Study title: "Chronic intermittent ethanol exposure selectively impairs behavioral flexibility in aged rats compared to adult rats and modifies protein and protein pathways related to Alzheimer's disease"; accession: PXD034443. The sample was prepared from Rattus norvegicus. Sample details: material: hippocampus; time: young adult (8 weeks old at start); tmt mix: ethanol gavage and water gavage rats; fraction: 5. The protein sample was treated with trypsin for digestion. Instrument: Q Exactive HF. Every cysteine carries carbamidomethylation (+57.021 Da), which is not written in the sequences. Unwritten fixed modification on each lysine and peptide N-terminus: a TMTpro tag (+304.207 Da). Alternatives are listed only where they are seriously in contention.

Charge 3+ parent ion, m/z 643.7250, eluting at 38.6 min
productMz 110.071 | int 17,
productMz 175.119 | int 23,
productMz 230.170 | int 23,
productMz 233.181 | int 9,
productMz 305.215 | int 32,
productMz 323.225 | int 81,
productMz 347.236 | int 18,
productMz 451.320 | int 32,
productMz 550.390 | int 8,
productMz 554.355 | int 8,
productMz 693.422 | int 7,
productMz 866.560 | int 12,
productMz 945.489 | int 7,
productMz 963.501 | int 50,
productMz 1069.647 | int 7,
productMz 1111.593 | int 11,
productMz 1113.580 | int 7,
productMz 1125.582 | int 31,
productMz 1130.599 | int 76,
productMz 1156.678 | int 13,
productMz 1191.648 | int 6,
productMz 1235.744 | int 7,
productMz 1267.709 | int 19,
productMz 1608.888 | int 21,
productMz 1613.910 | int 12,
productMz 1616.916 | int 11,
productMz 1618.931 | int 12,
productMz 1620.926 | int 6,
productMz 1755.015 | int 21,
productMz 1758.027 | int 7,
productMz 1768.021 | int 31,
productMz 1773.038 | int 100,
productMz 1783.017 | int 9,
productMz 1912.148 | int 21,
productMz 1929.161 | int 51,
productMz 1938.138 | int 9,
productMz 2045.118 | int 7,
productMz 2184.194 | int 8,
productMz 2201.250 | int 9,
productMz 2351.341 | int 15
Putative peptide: KEIQENQK
Assignment confidence: probable, 90%
Modifications: only the fixed ones
Elemental formula: C66[13C]21H148N16[15N]6O25
Bond coverage: 4 of 7
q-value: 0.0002
Protein: UDP-glucose glycoprotein glucosyltransferase 2 (ENSRNOG00000063112, A0A8I6AAP2)
Neutral mass: 1928.153 Da
Assignments:
* 451.320 = y1
* 693.422 = y3
* 866.560 = b2
* 554.355 = b4^2
* 1929.161 = prec
* 305.215 = tag ion